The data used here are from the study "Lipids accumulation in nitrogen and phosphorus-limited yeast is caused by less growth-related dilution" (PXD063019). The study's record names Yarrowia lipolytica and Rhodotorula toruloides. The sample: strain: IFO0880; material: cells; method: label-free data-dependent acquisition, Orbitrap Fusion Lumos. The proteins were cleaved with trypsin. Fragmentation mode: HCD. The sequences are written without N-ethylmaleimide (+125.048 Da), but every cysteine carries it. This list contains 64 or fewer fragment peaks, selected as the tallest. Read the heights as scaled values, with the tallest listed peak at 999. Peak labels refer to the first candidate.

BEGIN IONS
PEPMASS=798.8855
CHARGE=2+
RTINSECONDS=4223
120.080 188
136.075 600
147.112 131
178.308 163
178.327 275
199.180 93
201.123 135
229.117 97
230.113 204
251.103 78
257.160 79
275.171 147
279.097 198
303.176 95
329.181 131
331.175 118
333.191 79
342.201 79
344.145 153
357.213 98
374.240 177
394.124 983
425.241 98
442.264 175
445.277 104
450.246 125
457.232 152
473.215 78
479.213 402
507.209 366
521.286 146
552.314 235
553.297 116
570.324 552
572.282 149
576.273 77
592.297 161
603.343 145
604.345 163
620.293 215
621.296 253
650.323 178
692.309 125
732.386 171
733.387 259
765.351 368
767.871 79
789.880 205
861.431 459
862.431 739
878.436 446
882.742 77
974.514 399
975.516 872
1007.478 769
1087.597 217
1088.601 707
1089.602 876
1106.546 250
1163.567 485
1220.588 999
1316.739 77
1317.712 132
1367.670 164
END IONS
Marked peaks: 303.176 (y3+ +AGR), 450.246 (y4+ +F), 521.286 (y5+ +A), 650.323 (y6+ +E), 765.351 (y7+ +D), 878.436 (y8+ +L), 1007.478 (y9+ +E), 1106.546 (y10+ +V), 1163.567 (y11+ +G), 1220.588 (y12+ +G), 230.113 (b3+ +AGT), 473.215 (b6-H2O+), 572.282 (b7-H2O+), 789.880 (prec-H2O++), 342.201 (internal VEL), 457.232 (internal VELD), 120.080 (imm(F))
Proposed peptides:
- AGTFGGVELDEAFAGR (99%)
Formula: C70H105N19O24
Matched intensity: 29%
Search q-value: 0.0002
Probable co-eluting peptide: YDDILIEESAAVQK/2 at m/z 797.40, with 147.112 (y1+), 275.171 (y2+), 279.097 (b2+), 374.240 (y3+), 394.124 (b3+), 445.277 (y4+), 507.209 (b4+), 603.343 (y6+), 620.293 (b5+), 732.386 (y7+), 861.431 (y8+), 974.514 (y9+), 1087.597 (y10+)